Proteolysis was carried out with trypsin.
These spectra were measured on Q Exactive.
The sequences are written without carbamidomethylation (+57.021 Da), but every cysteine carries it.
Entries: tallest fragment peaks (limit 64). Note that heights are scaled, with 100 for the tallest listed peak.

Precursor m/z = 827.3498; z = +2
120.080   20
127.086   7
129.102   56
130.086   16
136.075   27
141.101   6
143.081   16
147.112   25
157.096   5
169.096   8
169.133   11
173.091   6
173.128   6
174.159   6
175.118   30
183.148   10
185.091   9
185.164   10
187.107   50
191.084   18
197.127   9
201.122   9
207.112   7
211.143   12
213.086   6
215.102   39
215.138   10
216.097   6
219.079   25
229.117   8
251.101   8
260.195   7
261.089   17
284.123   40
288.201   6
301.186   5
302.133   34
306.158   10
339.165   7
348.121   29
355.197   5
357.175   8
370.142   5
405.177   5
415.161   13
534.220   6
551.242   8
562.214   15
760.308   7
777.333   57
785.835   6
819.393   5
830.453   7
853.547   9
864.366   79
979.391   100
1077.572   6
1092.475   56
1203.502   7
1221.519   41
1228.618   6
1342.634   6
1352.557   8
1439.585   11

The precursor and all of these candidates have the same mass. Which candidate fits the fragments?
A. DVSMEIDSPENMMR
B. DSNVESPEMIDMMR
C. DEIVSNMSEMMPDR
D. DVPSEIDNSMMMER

Choose A, DVSMEIDSPENMMR. Number of matched b and y ions: 13 for A, 2 for B, 1 for C and 3 for D.

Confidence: 0.99
Explained peaks:
  175.118 y1
  306.158 y2
  551.242 y4
  777.333 y6
  864.366 y7
  979.391 y8
  1092.475 y9
  1221.519 y10
  1352.557 y11
  1439.585 y12
  215.102 b2
  302.133 b3
  562.214 b5
  760.308 y6-NH3
  1203.502 y10-H2O
  284.123 b3-H2O
  415.161 b4-H2O
  187.107 a2
  534.220 a5
  157.096 int. SP-CO
  185.091 int. SP
  191.084 int. SM-CO
  201.122 int. ID-CO
  219.079 int. SM
  229.117 int. ID
  261.089 int. ME
  348.121 int. SME